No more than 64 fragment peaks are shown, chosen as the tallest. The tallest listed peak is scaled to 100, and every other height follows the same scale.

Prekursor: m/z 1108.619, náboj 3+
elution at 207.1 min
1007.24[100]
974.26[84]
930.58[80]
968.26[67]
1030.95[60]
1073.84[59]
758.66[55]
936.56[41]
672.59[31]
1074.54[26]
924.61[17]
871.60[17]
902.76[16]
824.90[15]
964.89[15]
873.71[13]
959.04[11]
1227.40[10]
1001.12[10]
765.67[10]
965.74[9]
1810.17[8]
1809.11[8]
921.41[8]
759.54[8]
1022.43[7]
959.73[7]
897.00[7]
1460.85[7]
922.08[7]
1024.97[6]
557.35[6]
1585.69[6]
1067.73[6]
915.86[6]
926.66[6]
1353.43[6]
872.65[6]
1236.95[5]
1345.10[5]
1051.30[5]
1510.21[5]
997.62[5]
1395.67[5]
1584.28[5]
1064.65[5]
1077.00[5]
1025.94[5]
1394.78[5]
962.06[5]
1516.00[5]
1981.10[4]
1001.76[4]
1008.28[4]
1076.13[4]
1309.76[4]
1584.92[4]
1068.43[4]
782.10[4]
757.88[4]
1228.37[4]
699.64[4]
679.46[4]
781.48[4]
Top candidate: [TMT6plex]-TLLAAGDK[TMT6plex]DGDGK[TMT6plex]IGVE[Methyl]EFSTLVAES
Conf.: 0.20
Next best: [TMT6plex]-TLLAAGDK[TMT6plex]DGDGK[TMT6plex]IGVEE[Methyl]FSTLVAES - 0.20
Measured neutral mass: 3322.835 Da
Assignments (top candidate): 557.35 [b3]; 672.59 [b9²⁺]; 699.64 [b5]; 758.66 [b11²⁺]; 824.90 [b18³⁺]; 871.60 [b7]; 872.65 [b7 13C]; 873.71 [b19³⁺]; 902.76 [b20³⁺]; 936.56 [b21³⁺]; 974.26 [b22³⁺]; 1001.12 [b23-H2O³⁺]; 1007.24 [b23³⁺]; 1022.43 [b14²⁺]; 1030.95 [b24³⁺]; 1073.84 [b25³⁺]; 1227.40 [y19²⁺ or b18-H2O²⁺]; 1309.76 [b19²⁺]; 1353.43 [b20²⁺]; 1516.00 [b11]; 1809.11 [y15]; 1810.17 [y15 13C]; 1981.10 [y17]

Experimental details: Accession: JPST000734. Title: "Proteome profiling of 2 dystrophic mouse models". Sample organism: Mus musculus. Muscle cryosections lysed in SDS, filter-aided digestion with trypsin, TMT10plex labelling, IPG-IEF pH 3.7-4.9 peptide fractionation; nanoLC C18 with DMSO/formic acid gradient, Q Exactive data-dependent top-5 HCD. Experimental condition: strain: C57BL/6 background; material: tibialis anterior muscle; health: mixed: healthy and Duchenne muscular dystrophy models; time: 16 weeks of age; multiplexed genotypes: wild type, mdx, mdx52 (3 mice each). The protein sample was treated with trypsin for digestion. Instrument: Q Exactive, CID. Fragment masses are of low resolution, good to about 0.5 m/z.